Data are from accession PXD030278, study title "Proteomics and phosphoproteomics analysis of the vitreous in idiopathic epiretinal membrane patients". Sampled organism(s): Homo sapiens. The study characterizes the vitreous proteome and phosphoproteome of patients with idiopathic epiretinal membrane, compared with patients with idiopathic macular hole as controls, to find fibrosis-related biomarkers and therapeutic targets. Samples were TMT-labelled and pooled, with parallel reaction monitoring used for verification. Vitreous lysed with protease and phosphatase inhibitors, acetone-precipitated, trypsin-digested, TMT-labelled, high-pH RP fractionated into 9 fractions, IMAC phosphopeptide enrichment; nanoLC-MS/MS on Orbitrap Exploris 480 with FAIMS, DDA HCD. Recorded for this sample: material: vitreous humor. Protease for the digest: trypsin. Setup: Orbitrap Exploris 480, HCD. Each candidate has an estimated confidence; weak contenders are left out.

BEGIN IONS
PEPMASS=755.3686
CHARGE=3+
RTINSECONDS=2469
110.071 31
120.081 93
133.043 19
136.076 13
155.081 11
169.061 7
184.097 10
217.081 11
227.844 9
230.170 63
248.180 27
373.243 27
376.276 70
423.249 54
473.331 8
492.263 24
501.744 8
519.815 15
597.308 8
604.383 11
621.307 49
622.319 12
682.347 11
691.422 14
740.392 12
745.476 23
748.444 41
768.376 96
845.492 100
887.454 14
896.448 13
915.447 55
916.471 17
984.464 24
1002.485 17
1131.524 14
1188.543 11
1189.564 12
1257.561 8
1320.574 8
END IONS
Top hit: (+229.16)-FDEFFSEGC(+57.02)APGSK(+100.02)K(+229.16) 90%
Formula: C96[13C]8H152N20[15N]2O32S; Calculated mass: 2263.0873 Da; Error: -1.5 ppm; Bonds covered: 12 of 14; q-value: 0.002; Taxon: Homo sapiens; Precursor neutral mass: 2263.084 Da; Stretches of unproven order: F1-D2, C9-A10
Assigned peaks:
- y5, 845.492
- b4, 768.376
- immonium F, 120.081
- y1, 376.276
- cleaved tag, 230.170
- b5, 915.447
- y5²⁺, 423.249
- b3, 621.307
- y4, 748.444
- b2, 492.263
- b6-H2O, 984.464
- immonium C(cam), 133.043
- b6, 1002.485
- a5, 887.454
- y3, 691.422
- b7, 1131.524
- b8, 1188.543
- int. SE, 217.081
- int. PG, 155.081
- y2, 604.383